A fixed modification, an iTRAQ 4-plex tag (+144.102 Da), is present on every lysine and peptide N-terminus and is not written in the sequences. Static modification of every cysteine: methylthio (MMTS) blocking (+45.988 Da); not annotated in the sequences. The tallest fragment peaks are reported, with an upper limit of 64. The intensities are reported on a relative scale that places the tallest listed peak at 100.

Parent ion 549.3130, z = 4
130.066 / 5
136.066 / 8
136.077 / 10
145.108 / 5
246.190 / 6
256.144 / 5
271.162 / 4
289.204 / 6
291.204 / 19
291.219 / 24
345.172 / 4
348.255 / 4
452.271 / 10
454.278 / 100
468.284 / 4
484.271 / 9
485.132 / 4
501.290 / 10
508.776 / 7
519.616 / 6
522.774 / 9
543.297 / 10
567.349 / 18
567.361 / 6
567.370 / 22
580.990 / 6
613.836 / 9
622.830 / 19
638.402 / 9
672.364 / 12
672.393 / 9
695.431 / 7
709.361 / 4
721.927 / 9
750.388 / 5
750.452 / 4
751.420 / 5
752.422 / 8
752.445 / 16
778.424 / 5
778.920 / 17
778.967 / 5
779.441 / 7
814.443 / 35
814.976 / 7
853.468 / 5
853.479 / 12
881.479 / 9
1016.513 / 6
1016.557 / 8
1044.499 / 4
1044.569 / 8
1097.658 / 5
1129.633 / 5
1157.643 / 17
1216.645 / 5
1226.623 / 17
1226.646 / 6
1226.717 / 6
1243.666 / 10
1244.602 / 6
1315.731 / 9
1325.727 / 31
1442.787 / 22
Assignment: AERPPWYLSVVGGALYK (very strong)
Modifications: only the fixed ones | Formula: C99[13C]6H160N24[15N]2O25 | Calculated mass: 2193.2190 Da | Precursor mass error: +1.8 ppm | Explained intensity: 57% | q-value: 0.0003 | Precursor neutral mass: 2193.223 Da | Order not shown by the fragments: A1-R3, P4-W6
Fragment assignments: 136.077 is Y immonium | 145.108 is whole tag | 291.219 is y1 | 454.278 is y2 | 484.271 is b3-NH3 | 501.290 is b3 | 522.774 is b7^2 | 567.361 is y3 | 613.836 is b9-H2O^2 | 622.830 is b9^2 | 638.402 is y4 | 672.364 is b10^2 | 695.431 is y5 | 752.445 is y6 | 778.920 is b13^2 | 814.443 is b14^2 | 853.479 is a6 | 881.479 is b6 | 1129.633 is a8 | 1157.643 is b8 | 1226.646 is b9-H2O | 1325.727 is b10-H2O | 1442.787 is b11

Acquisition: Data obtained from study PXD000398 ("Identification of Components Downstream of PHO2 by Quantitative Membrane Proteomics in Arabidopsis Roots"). Species: Arabidopsis thaliana. The study searched for proteins downstream of the ubiquitin-conjugating enzyme PHO2 in Arabidopsis roots. It used iTRAQ-labelled quantitative membrane proteomics, comparing wild type and the pho2 mutant under two phosphate growth conditions, with SCX-fractionated replicate sets. Experimental condition: material: root; fraction: SCX fraction 48. Peptides were generated by digestion with trypsin. Mass spectrometer: TripleTOF 5600.